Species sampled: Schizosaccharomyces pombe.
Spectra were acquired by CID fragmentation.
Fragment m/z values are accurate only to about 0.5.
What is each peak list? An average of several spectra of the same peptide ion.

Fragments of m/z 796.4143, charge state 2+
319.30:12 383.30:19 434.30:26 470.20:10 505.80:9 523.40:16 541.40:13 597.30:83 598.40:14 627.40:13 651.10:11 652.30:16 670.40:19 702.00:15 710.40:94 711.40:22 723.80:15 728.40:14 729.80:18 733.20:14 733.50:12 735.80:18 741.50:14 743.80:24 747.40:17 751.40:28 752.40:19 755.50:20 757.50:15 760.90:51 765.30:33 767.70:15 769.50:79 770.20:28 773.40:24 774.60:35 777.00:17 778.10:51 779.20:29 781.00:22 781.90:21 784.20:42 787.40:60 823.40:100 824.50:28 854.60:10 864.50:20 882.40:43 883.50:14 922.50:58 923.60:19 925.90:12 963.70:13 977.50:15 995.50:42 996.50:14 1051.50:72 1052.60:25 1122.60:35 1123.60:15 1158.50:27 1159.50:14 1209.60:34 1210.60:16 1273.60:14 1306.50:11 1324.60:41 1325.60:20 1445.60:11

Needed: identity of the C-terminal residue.
Lysine, written K.

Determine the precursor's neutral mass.
It is 1590.814 Da, since (m/z − 1.00728) × 2 gives that value.

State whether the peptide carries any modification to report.
No modification to report.

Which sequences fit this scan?
GPIDSAEVIIYDATK (secure, 99%)

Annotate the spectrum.
823.40 (y7+), 710.40 (y6+), 597.30 (y5+), 1051.50 (y9+), 787.40 (precursor-H2O++), 922.50 (y8+), 882.40 (b9+), 995.50 (b10+), 1324.60 (y12+), 1122.60 (y10+), 1209.60 (y11+), 751.40 (b8-H2O+), 824.50 (y7+ M+1), 1158.50 (b11+), 434.30 (y4+), 1052.60 (y9+ M+1), 711.40 (y6+ M+1), 1325.60 (y12+ M+1), 864.50 (b9-H2O+), 923.60 (y8+ M+1), 670.40 (b7+), 383.30 (b4+), 652.30 (b7-H2O+), 1210.60 (y11+ M+1), 1123.60 (y10+ M+1), 977.50 (b10-H2O+), 598.40 (y5+ M+1), 1159.50 (b11+ M+1), 883.50 (b9+ M+1), 996.50 (b10+ M+1), 1273.60 (b12+), 319.30 (y3+), 1445.60 (b14+), 470.20 (b5+)

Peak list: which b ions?
b4, b5, b7, b9, b10, b11, b12 and b14.